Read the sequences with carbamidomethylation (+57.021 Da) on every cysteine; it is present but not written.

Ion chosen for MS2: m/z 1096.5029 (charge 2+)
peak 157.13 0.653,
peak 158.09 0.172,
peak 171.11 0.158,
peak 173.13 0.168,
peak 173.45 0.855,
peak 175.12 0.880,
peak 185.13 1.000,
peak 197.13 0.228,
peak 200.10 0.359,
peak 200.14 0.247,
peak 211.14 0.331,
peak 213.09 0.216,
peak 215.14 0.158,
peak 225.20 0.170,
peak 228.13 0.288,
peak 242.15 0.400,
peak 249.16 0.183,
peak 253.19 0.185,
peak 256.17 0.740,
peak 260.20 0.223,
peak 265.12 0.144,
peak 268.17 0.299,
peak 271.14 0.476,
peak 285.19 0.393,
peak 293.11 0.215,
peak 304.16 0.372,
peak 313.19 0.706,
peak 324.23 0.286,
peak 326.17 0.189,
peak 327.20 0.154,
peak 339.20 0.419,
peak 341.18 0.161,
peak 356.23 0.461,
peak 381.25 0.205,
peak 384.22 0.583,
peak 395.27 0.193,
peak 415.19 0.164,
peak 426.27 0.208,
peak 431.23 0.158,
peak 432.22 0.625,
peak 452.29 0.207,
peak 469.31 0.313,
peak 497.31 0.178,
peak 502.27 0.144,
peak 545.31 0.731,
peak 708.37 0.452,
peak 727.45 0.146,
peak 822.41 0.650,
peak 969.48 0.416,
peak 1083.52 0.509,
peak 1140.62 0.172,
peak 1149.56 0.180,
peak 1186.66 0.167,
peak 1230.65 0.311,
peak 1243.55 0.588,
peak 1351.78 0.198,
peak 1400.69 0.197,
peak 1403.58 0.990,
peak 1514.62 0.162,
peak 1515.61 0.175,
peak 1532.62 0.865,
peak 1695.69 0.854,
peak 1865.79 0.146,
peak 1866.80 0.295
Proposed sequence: ALAAGLYECCNFNYLQER - 99%
Modifications: only the fixed ones
Molecular formula: C95H142N26O30S2
Theoretical neutral mass: 2190.9827 Da
Explained intensity: 65%
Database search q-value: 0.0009
Source protein: Beta-eliminating lyase (tnaA, D5RF17)
Position in protein: 382-399
Organism: Fusobacterium nucleatum
Specificity: one end was not made by the enzyme
Peak assignments:
peak 157.13 0.653 <a2>,
peak 158.09 0.172 <y1-17>,
peak 171.11 0.158 <internal-GL>,
peak 173.13 0.168 <none>,
peak 173.45 0.855 <none>,
peak 175.12 0.880 <y1>,
peak 185.13 1.000 <b2>,
peak 197.13 0.228 <none>,
peak 200.10 0.359 <internal-AAG>,
peak 200.14 0.247 <none>,
peak 211.14 0.331 <none>,
peak 213.09 0.216 <none>,
peak 215.14 0.158 <none>,
peak 225.20 0.170 <none>,
peak 228.13 0.288 <none>,
peak 242.15 0.400 <internal-LQ>,
peak 249.16 0.183 <none>,
peak 253.19 0.185 <none>,
peak 256.17 0.740 <b3>,
peak 260.20 0.223 <none>,
peak 265.12 0.144 <internal-YE-28>,
peak 268.17 0.299 <none>,
peak 271.14 0.476 <none>,
peak 285.19 0.393 <none>,
peak 293.11 0.215 <internal-YE>,
peak 304.16 0.372 <y2>,
peak 313.19 0.706 <internal-LAAG>,
peak 324.23 0.286 <none>,
peak 326.17 0.189 <none>,
peak 327.20 0.154 <b4>,
peak 339.20 0.419 <none>,
peak 341.18 0.161 <none>,
peak 356.23 0.461 <a5>,
peak 381.25 0.205 <none>,
peak 384.22 0.583 <b5>,
peak 395.27 0.193 <none>,
peak 415.19 0.164 <y3-17>,
peak 426.27 0.208 <none>,
peak 431.23 0.158 <none>,
peak 432.22 0.625 <y3>,
peak 452.29 0.207 <none>,
peak 469.31 0.313 <a6>,
peak 497.31 0.178 <b6>,
peak 502.27 0.144 <none>,
peak 545.31 0.731 <y4>,
peak 708.37 0.452 <y5>,
peak 727.45 0.146 <none>,
peak 822.41 0.650 <y6>,
peak 969.48 0.416 <y7>,
peak 1083.52 0.509 <y8>,
peak 1140.62 0.172 <none>,
peak 1149.56 0.180 <none>,
peak 1186.66 0.167 <none>,
peak 1230.65 0.311 <none>,
peak 1243.55 0.588 <y9>,
peak 1351.78 0.198 <none>,
peak 1400.69 0.197 <none>,
peak 1403.58 0.990 <y10>,
peak 1514.62 0.162 <y11-18>,
peak 1515.61 0.175 <y11-17>,
peak 1532.62 0.865 <y11>,
peak 1695.69 0.854 <y12>,
peak 1865.79 0.146 <y14>,
peak 1866.80 0.295 <y14 13C>

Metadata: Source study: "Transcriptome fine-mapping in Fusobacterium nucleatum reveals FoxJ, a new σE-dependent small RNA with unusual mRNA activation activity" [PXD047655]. Organism of origin: Fusobacterium nucleatum subsp. nucleatum ATCC 23726. Sample details: strain: ATCC 23726; material: cells; genome: NZ_CP028109.1. Protein cleavage by trypsin. Spectra were acquired by HCD fragmentation; the instrument was Orbitrap Fusion.